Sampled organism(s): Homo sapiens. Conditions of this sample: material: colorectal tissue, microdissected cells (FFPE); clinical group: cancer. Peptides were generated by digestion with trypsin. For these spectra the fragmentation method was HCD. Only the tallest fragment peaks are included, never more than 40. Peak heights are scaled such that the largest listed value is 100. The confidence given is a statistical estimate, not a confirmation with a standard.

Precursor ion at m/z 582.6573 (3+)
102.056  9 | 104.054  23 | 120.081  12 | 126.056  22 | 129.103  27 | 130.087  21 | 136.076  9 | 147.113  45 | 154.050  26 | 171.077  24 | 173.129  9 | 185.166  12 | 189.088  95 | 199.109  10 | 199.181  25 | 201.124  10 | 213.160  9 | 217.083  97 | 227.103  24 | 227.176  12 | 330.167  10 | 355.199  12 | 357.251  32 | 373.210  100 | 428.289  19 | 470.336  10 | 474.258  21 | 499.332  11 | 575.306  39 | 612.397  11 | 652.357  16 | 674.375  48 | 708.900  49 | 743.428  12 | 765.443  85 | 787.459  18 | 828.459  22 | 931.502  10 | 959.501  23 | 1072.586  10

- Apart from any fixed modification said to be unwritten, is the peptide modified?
  No modifications to list.

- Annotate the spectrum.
  - y1+, 147.113
- y3+, 373.210
- y4+, 474.258
- y5+, 575.306
- y6+, 674.375
- y7+, 787.459
- y11++, 652.357
- y12++, 708.900
- y13++, 765.443
- b2+, 217.083
- b3+, 330.167
- b7+, 828.459
- b8+, 959.501
- b9+, 1072.586
- y1-H2O+, 129.103
- y1-NH3+, 130.087
- y3-H2O+, 355.199
- a2+, 189.088
- a8+, 931.502
- internal VT-CO, 173.129
- internal LV-CO, 185.166
- internal TP, 199.109
- internal IL-CO, 199.181
- internal VT, 201.124
- internal LV, 213.160
- internal PE, 227.103
- internal IL, 227.176
- Imm-E, 102.056
- Imm-M, 104.054

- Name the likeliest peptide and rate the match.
  SEILRTQMLVTTPEK
P(correct): 99%

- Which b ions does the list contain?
  b2, b3, b7, b8 and b9.

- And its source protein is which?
  Activating signal cointegrator 1 complex subunit 3 (ASCC3, Q8N3C0), residues 573 to 587.